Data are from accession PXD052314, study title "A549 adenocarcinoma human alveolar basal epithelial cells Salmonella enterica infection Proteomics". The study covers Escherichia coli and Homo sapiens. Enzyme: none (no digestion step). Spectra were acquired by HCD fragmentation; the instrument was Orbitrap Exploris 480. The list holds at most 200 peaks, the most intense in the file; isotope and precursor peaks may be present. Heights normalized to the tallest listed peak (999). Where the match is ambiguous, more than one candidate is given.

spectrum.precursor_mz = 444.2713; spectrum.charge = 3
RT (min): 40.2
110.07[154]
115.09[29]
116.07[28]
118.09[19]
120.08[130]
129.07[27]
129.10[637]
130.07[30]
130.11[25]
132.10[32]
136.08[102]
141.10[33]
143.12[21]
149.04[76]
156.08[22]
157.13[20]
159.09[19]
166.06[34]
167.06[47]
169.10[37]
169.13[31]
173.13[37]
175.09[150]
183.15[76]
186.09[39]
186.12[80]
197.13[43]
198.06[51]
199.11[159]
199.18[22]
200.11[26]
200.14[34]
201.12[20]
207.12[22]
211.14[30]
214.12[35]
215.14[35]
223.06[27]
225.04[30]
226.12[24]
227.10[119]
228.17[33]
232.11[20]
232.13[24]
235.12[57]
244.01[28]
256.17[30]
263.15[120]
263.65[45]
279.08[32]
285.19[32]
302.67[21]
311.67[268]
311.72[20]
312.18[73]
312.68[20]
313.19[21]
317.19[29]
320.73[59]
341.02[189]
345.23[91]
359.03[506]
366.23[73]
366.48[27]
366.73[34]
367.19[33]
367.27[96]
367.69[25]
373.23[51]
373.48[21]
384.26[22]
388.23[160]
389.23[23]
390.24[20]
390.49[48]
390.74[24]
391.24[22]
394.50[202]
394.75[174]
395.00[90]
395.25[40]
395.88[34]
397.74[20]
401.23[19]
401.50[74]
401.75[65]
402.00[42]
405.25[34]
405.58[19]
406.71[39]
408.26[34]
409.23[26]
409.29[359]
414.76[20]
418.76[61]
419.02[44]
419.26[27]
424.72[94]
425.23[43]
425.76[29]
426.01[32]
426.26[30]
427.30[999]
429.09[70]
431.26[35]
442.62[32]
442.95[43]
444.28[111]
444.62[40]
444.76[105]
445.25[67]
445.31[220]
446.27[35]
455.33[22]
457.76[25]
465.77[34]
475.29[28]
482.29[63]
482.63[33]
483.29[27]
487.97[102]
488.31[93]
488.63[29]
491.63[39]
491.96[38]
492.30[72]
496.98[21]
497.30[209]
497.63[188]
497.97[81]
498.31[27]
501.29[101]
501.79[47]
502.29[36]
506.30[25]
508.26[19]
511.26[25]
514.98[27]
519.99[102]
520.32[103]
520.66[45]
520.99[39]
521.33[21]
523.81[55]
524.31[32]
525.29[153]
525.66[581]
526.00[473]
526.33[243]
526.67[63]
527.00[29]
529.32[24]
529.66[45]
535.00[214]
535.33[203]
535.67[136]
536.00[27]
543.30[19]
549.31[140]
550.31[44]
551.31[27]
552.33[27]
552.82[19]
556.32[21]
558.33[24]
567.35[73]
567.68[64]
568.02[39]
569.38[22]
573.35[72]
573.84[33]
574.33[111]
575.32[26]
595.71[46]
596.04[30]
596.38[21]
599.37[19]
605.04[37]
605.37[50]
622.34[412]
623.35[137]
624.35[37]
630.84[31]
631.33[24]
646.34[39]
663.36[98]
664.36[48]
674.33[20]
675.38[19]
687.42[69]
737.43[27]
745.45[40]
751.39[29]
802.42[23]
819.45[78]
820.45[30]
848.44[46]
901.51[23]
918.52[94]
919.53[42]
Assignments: F immonium 120.08; y1 132.10; b2-NH3 169.10; b2 186.12; b3 285.19; y3 345.23; y4 492.30; y10++ 523.81; y10++ isotope 524.31; y5 549.31; y5 isotope 550.31; y5 2nd isotope 551.31; b6 569.38; y11++ 573.35; y11++ isotope 573.84; y6-NH3 646.34; y6 663.36; y6 isotope 664.36; y8-NH3 802.42; y8 819.45; y8 isotope 820.45; y9-NH3 901.51; y9 918.52; y9 isotope 919.53
Assignment: GKVKVGVNGFGRI
Chance of being right: 0.90
Other possibilities: none found
PTMs: none
Molecular formula: C60H103N19O15
Error: +3.0 ppm
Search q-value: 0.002
Source protein: Glyceraldehyde-3-phosphate dehydrogenase (GAPDH, P04406)
Organism: Homo sapiens
Precursor neutral mass: 1329.792 Da
Order taken from the database: G1-K2, G11-R12